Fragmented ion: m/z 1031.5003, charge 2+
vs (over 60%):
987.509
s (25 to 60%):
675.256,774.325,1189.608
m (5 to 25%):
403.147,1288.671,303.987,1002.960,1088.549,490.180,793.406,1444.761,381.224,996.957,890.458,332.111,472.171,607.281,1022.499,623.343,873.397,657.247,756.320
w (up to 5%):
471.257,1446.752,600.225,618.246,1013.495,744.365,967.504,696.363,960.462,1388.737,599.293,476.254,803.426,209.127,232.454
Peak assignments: y3 (381.224), y5 (599.293), y6 (696.363), y7 (793.406), y8 (890.458), y9 (987.509), y10 (1088.549), y11 (1189.608), y12 (1288.671), y14 (1444.761), b3 (332.111), b4 (403.147), b5 (490.180), b6 (618.246), b7 (675.256), b8 (774.325), b9 (873.397), b5-18 (472.171), b6-18 (600.225), b7-18 (657.247), b8-18 (756.320), parent-18(2+) (1022.499), int(PPPPS) (476.254)
Likeliest peptide: (ac)-SSDASQGVVTTPPPPSMPHK
How sure: very strong
Molecular formula: C88H140N24O31S | Calculated mass: 2060.9837 Da | Mass error: +1.1 ppm | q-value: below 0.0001 | Protein match: Adducin 3 (ADD3, A0A3Q1NDE1) | Position in protein: 2-21 | Observed mass: 2060.986 Da

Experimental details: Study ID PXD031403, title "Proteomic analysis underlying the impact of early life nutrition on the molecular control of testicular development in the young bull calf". Taxonomy: Bos taurus. Sample conditions: material: testes parenchyma. The proteins had been digested by trypsin. These are HCD spectra acquired on Q Exactive.